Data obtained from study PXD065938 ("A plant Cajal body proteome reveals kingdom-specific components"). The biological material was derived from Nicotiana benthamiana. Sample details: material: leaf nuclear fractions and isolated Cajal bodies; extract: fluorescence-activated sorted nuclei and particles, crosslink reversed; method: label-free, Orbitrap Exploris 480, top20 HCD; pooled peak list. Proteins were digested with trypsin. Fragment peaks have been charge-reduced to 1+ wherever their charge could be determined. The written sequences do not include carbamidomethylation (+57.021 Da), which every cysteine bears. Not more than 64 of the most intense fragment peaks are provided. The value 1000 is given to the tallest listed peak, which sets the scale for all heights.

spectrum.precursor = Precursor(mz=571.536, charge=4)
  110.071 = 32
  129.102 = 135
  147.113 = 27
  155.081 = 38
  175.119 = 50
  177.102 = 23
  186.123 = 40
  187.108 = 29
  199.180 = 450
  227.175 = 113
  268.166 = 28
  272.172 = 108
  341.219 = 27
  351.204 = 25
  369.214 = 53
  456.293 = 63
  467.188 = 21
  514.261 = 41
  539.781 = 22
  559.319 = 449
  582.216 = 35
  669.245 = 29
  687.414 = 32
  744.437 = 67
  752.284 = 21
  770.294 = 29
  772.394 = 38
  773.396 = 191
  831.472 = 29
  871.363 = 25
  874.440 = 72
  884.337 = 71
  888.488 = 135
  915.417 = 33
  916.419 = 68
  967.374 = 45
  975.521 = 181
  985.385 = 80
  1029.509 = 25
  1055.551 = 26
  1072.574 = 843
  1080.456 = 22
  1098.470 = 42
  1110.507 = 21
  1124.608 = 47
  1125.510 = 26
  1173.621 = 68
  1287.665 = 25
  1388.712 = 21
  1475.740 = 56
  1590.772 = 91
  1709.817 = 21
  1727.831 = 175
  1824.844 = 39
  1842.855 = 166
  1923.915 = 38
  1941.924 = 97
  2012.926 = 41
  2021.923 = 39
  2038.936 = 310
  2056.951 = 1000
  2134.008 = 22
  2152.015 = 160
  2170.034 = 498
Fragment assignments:
y20 2056.95
y11 1072.57
y21 2170.03
a2 199.18
y5 559.32
y20-H2O 2038.94
y10 975.52
y17 1727.83
y18 1842.86
y21-H2O 2152.02
y9 888.49
b2 227.18
y19 1941.92
y16 1590.77
y12 1173.62
y7 744.44
y15 1475.74
y1 175.12
internal-PSGSGK 514.26
internal-GK 186.12
y18-H2O 1824.84
y19-H2O 1923.92
immonium H 110.07
y6 687.41
internal-VS 187.11
y8 831.47
y11-NH3 1055.55
y13 1287.67
y17-H2O 1709.82
y14 1388.71
b10 1110.51
internal-DVDH 467.19
Best candidate: IIDVDHDSTNTPSGSGKPVSTR (prob. 99%)
Modifications: none | Theoretical neutral mass: 2282.1139 Da | Cleavages seen: 18 of 21 | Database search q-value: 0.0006 | From protein: Poly(RC)-binding protein 3-like (LOC104223695, A0A1U7WGU5) | Protein positions: 194-215 | Neutral mass: 2282.115 Da | Stretches of unproven order: P18-T21